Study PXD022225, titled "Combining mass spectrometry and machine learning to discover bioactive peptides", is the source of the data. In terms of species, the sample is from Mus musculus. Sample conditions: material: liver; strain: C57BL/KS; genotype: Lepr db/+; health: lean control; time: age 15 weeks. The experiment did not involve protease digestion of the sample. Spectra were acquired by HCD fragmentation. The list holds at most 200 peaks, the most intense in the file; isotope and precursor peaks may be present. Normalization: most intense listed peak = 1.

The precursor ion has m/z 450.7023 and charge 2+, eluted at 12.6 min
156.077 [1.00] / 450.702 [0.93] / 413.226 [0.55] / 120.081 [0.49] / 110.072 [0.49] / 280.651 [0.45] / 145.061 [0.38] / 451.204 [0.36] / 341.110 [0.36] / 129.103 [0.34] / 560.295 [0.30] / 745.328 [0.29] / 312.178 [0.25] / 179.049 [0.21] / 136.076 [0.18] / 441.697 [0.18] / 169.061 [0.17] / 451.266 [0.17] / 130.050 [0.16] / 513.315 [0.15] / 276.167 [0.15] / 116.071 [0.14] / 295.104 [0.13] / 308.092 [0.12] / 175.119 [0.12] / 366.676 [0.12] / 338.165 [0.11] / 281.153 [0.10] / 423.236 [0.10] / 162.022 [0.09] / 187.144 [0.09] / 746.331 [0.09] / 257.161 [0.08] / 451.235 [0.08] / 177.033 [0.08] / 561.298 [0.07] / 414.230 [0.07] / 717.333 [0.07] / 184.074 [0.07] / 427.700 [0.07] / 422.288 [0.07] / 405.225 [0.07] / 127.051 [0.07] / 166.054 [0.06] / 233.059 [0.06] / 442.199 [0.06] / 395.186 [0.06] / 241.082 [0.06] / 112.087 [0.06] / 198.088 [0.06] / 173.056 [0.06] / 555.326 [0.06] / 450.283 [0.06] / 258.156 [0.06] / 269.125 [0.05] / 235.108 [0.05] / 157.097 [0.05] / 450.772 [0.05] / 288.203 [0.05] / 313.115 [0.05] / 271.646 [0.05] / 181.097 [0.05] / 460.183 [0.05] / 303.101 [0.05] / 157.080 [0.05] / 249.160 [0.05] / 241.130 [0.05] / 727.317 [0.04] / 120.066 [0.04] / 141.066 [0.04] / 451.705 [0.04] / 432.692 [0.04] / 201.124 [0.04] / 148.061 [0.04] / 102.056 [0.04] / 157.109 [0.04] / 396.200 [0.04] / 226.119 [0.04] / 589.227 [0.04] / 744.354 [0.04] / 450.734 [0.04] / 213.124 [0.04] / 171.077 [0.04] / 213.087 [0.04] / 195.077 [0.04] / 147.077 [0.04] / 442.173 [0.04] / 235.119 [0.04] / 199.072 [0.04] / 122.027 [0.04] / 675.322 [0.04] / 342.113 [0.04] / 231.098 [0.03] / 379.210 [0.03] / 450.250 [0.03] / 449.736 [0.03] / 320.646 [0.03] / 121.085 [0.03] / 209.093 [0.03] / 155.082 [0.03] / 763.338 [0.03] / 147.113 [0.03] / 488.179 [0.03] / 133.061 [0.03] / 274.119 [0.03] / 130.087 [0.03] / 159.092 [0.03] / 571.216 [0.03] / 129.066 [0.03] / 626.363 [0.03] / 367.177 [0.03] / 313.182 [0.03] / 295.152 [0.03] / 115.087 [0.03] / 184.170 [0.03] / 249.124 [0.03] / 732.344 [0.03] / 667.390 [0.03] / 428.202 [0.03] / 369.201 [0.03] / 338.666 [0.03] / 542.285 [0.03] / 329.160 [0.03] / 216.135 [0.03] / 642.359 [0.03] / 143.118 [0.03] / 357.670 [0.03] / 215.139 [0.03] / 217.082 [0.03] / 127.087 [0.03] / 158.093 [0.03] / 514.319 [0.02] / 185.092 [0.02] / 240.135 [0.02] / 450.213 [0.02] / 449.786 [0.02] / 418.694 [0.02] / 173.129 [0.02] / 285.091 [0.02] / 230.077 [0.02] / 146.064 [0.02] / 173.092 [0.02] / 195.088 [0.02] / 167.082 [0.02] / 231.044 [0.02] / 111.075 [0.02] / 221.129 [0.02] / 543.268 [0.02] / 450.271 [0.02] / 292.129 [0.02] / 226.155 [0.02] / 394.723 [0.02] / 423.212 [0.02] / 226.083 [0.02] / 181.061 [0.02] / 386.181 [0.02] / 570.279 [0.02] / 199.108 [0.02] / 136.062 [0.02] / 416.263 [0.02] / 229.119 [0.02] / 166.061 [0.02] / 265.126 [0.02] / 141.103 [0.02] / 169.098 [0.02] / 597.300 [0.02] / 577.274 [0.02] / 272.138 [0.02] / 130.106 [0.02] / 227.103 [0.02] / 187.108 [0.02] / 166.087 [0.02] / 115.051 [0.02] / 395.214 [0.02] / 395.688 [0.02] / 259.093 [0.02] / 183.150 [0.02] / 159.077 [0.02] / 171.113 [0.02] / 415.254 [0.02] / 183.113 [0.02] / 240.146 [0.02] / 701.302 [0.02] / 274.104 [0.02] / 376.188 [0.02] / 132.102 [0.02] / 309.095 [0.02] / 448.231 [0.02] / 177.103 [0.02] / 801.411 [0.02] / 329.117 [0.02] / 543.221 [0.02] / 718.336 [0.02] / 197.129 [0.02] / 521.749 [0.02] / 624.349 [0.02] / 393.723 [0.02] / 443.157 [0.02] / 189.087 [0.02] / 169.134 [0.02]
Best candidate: (-17.03)-QGGDFTRH
Estimated confidence: very strong
Matched intensity: 58%; Bonds covered: 7 of 7
Fragment matches: 110.072 imm(H) | 111.075 imm(H) isotope | 112.087 imm(R-NH3) | 115.051 int. GG | 120.081 imm(F) | 121.085 imm(F) isotope | 141.066 a2 | 145.061 int. GD-CO | 146.064 int. GD-CO isotope | 156.077 y1 | 157.080 y1 isotope | 169.061 b2 | 173.056 int. GD | 198.088 a3 | 221.129 int. FT-CO | 226.083 b3 | 230.077 int. GGD | 240.146 int. TR-H2O | 249.124 int. FT | 258.156 int. TR | 271.646 y4-H2O 2+ | 272.138 y4-NH3 2+ | 280.651 y4 2+ | 281.153 y4 2+ isotope | 295.152 y2-NH3 | 312.178 y2 | 313.115 a4 | 313.182 y2 isotope | 329.160 y5-H2O 2+ | 338.165 y5 2+ | 338.666 y5 2+ isotope | 341.110 b4 | 342.113 b4 isotope | 357.670 y6-H2O 2+ | 366.676 y6 2+ | 367.177 y6 2+ isotope | 386.181 y7-H2O 2+ | 395.186 y7 2+ | 395.214 y3-H2O | 395.688 y7 2+ isotope | 396.200 y3-NH3 | 405.225 int. FTR | 413.226 y3 | 414.230 y3 isotope | 441.697 parent-H2O 2+ | 442.199 parent-H2O 2+ isotope | 450.702 parent 2+ | 451.204 parent 2+ isotope | 451.705 parent 2+ 2nd isotope | 460.183 a5 | 488.179 b5 | 542.285 y4-H2O | 543.268 y4-NH3 | 560.295 y4 | 561.298 y4 isotope | 571.216 b6-H2O | 589.227 b6 | 675.322 y5 | 717.333 a7 | 718.336 a7 isotope | 727.317 b7-H2O | 732.344 y6 | 745.328 b7 | 746.331 b7 isotope